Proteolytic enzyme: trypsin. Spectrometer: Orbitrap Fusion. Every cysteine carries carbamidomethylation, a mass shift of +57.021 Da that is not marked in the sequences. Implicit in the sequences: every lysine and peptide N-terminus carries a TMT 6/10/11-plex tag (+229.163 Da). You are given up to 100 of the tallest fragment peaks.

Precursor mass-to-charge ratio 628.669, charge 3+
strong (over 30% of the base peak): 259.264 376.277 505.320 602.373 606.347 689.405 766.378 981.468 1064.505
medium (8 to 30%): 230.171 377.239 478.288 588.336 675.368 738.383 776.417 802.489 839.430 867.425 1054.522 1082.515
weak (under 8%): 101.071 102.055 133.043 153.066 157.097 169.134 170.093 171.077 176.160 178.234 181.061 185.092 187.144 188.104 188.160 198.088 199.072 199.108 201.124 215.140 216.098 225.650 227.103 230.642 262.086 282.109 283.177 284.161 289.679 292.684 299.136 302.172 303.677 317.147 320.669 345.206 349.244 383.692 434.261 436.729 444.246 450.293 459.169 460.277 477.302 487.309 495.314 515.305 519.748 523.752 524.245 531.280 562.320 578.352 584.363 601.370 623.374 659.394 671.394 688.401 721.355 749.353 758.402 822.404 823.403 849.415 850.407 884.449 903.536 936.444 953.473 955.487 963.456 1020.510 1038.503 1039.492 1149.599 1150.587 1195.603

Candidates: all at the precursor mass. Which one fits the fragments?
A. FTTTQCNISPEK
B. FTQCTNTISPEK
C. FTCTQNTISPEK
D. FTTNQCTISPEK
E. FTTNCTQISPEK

Answer: B, FTQCTNTISPEK. Ion matches (b and y): 10 for A, 15 for B, 13 for C, 12 for D and 10 for E.

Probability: 99%
Peak annotations:
imm(Q)	101.071
imm(E)	102.055
imm(C(cam))	133.043
int(SP-CO)	157.097
int(SP)	185.092
int(TI-CO)	187.144
int(TN-CO)	188.104
int(TN-H2O)	198.088
int(PE-CO)	199.108
int(IS)	201.124
int(TI)	215.140
int(TN)	216.098
int(PE)	227.103
tag ion	230.171
int(CT)	262.086
int(TIS-H2O)	284.161
y3-H2O++	292.684
int(TNT-H2O)	299.136
int(TIS)	302.172
int(TNT)	317.147
y4++	345.206
a1	349.244
y1	376.277
b1	377.239
a2	450.293
b2-H2O	460.277
b2	478.288
y2-H2O	487.309
y2	505.320
a3	578.352
y3-H2O	584.363
b3-H2O	588.336
y3	602.373
b3	606.347
y4-H2O	671.394
y4	689.405
a4	738.383
b4-NH3	749.353
b4	766.378
y5	802.489
a5	839.430
b5-H2O	849.415
b5	867.425
y6	903.536
a6	953.473
b6-H2O	963.456
b6	981.468
a7	1054.522
b7-H2O	1064.505
b7	1082.515
b8	1195.603